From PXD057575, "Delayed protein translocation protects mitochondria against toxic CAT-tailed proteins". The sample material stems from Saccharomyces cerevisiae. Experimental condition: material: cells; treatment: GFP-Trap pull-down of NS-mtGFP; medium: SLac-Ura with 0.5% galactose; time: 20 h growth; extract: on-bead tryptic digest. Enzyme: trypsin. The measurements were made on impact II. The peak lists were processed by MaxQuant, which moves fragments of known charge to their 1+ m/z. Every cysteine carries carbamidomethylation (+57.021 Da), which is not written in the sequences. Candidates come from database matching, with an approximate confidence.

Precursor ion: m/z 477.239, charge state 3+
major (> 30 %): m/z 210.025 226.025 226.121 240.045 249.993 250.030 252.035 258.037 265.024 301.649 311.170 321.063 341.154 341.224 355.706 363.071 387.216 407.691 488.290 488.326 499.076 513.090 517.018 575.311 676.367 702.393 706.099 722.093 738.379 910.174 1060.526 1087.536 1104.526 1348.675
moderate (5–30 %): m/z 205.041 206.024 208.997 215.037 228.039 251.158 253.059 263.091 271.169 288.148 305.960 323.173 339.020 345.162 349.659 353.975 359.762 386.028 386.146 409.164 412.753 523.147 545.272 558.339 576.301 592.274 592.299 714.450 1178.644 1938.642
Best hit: AHPTAFSCGNVIR [0.60]
Ions assigned: {"251.158": "y4²⁺", "558.339": "y5", "288.148": "b3-H2O"}